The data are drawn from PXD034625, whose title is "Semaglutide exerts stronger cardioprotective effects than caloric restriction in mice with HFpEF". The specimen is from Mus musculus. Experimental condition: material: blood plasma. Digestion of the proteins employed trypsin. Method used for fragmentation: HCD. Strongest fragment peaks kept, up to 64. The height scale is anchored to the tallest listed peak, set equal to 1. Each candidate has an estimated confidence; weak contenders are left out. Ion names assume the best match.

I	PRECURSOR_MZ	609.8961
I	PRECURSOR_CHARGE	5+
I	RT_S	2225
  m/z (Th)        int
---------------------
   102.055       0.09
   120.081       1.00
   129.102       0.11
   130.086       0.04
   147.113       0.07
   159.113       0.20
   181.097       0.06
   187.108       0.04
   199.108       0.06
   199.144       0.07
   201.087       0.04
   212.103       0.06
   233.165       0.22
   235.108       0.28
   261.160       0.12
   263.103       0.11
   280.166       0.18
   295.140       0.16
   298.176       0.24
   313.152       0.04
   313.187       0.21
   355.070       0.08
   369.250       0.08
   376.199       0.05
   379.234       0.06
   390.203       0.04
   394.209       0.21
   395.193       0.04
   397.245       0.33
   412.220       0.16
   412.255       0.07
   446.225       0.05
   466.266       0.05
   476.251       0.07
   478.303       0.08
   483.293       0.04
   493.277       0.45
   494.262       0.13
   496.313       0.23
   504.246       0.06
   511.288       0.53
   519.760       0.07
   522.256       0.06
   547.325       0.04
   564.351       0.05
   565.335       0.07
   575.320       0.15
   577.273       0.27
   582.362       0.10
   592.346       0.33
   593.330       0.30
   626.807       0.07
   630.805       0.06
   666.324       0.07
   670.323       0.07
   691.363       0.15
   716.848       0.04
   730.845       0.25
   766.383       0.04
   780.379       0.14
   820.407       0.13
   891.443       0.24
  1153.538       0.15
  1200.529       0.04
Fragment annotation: immonium F = 120.081, y10++ = 577.273, b12++ = 730.845, y8+ = 891.443, a2+ = 233.165, y6+ = 691.363, y10+ = 1153.538, b13++ = 780.379, y7+ = 820.407, b2+ = 261.160, y1-H2O+ = 129.102, immonium E = 102.055, y1+ = 147.113, y12++ = 670.323, y9++ = 519.760, b11++ = 666.324, y11++ = 626.807, b10++ = 630.805, y8++ = 446.225, b3+ = 390.203, y1-NH3+ = 130.086
Proposed peptide: FLEEAKNHYQAEVFSVN(+0.98)FAESEEAKK
Match probability: 99%
Alternatives: -
Modified residues: deamidation on N17
Chemical formula: C137H201N33O46
Mass error: +1.2 ppm
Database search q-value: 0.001